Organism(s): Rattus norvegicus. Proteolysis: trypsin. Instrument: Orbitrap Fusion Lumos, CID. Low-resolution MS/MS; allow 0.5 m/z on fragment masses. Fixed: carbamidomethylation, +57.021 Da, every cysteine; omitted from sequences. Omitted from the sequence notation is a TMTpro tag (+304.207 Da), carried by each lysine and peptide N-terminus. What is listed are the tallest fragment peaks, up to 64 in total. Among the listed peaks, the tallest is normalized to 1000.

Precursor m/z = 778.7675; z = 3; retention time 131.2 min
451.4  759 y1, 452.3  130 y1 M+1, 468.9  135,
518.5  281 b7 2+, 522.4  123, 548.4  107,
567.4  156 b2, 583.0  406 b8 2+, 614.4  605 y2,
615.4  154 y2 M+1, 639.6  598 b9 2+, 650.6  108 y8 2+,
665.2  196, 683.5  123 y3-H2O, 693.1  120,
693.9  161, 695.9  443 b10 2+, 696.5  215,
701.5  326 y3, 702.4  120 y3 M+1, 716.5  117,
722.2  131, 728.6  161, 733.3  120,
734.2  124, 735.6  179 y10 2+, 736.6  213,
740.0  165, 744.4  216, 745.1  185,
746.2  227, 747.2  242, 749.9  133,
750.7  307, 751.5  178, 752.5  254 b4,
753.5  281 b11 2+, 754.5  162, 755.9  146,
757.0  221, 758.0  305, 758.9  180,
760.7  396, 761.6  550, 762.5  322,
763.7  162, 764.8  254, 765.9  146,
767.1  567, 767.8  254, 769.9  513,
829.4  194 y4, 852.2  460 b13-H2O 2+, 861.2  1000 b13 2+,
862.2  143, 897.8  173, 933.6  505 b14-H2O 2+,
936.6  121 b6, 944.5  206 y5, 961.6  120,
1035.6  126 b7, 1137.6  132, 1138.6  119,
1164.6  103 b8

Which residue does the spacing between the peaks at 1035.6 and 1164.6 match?
The interval measures 129.0 and matches glutamate (E), residue mass 129.0.

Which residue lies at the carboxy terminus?
The residue is lysine (K).

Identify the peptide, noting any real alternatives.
{"DFGQLAVELLDQSYK": "99%"}

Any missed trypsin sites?
Zero missed sites.

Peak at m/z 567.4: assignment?
m/z 567.4 is due to b2, that is, the first 2 residues (DF), charge 1+.

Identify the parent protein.
Transient receptor potential cation channel subfamily M member 1 (Trpm1, Q2WEA5), residues 722 to 736 (shared; other genes: 3).

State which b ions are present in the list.
b2, b4, b6, b7, b8, b9, b10, b11 and b13.